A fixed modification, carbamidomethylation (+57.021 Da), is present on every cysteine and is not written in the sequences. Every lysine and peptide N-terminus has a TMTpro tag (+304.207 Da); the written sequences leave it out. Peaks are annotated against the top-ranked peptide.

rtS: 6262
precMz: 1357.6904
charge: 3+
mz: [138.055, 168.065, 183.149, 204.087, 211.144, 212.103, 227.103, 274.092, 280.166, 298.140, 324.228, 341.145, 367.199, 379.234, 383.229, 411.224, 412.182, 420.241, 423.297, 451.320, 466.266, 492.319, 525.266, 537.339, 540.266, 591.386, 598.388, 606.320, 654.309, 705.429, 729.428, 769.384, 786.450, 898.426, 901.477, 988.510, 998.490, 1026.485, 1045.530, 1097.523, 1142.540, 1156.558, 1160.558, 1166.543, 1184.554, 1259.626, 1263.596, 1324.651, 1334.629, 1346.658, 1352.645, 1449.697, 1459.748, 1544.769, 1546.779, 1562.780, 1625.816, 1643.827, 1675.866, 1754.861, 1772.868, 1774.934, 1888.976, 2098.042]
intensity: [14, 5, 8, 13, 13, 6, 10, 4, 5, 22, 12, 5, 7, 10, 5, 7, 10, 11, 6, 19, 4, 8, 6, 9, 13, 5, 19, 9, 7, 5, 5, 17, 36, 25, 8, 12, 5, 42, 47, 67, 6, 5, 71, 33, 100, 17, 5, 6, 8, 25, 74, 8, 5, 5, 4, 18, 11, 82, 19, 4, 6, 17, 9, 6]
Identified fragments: 1184.554 b7 | 1643.827 y13 | 1352.645 b9 | 1160.558 y8 | 1097.523 b6 | 1045.530 y7 | 1026.485 b5 | 786.450 y4 | 1166.543 b7-H2O | 1346.658 y10 | 898.426 b4 | 298.140 internal PEA | 1675.866 b12 | 598.388 y2 | 451.320 y1 | 1562.780 b11 | 1774.934 b13 | 1259.626 y9 | 769.384 b3 | 540.266 internal PEALE | 211.144 internal PL | 324.228 internal PLL | 988.510 y6 | 1625.816 y13-H2O | 420.241 b1 | 227.103 internal PE | 379.234 internal PAPL | 412.182 internal NPEA | 606.320 b2 | 1888.976 b14 | 537.339 internal PLLVN | 183.149 internal PL-CO | 492.319 internal PAPLL | 1334.629 b9-H2O | 901.477 y5 | 1449.697 b10 | 411.224 internal PEAL | 212.103 internal NP | 1142.540 y8-H2O | 1324.651 a9 | 1772.868 y14 | 423.297 internal PLLV | 2098.042 b16-NH3 | 591.386 internal PAPLLV | 341.145 internal NPE | 1459.748 y11 | 998.490 a5 | 1156.558 a7 | 1544.769 b11-H2O | 729.428 y3 | 1263.596 b8-H2O | 1754.861 y14-H2O | 1546.779 y12
Best candidate: DWYEQASPAPLLVNPEALEPSLSVN[+0.9840]GSDGMFK (confidence 99%)
Molecular formula: C171[13C]14H282N38[15N]4O58S
Calculated monoisotopic mass: 4070.0480 Da
Mass error: +0.3 ppm
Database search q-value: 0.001
From protein: Disks large homolog 3 (Dlg3, Q62936)
Protein positions: 115-146
Protein's organism: Rattus norvegicus
Observed mass: 4070.049 Da
Stretches of unproven order: P8-A9, P15-L18

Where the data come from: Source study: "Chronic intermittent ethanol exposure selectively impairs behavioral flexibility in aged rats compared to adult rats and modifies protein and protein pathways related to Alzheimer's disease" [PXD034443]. The biological material was derived from Rattus norvegicus. Conditions of this sample: material: hippocampus; time: young adult (8 weeks old at start); tmt mix: ethanol gavage and water gavage rats; fraction: 22. The protease here was trypsin. The experiment used Q Exactive HF as its mass spectrometer.